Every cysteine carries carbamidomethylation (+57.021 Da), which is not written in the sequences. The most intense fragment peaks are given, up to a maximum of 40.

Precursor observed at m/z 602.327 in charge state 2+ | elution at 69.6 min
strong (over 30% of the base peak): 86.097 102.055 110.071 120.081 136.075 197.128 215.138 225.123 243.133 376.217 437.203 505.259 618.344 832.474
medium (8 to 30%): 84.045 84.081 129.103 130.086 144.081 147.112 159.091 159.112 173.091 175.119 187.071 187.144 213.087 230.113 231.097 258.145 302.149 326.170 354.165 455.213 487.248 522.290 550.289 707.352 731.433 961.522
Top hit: ELETILETQK (very high)
PTMs: none
Calculated mass: 1202.6394 Da
Matched intensity: 66%
From protein: Kinesin-like protein KIF20B (KIF20B, Q96Q89)
Organism: Homo sapiens
Neutral mass: 1202.639 Da
Fragment matches: 84.045 -> imm E-H2O, 84.081 -> imm K-NH3, 86.097 -> imm L/I, 102.055 -> a1, 129.103 -> y1-H2O, 130.086 -> y1-NH3, 147.112 -> y1, 213.087 -> int. ET-H2O, 215.138 -> a2, 225.123 -> b2-H2O, 230.113 -> int. TQ, 231.097 -> int. ET, 243.133 -> b2, 258.145 -> y2-NH3, 354.165 -> b3-H2O, 376.217 -> y3, 455.213 -> b4-H2O, 487.248 -> y4-H2O, 505.259 -> y4, 618.344 -> y5, 731.433 -> y6, 832.474 -> y7, 961.522 -> y8

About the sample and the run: Sampled organism(s): Homo sapiens. Digestion was done with trypsin. The peptide ions were fragmented by HCD.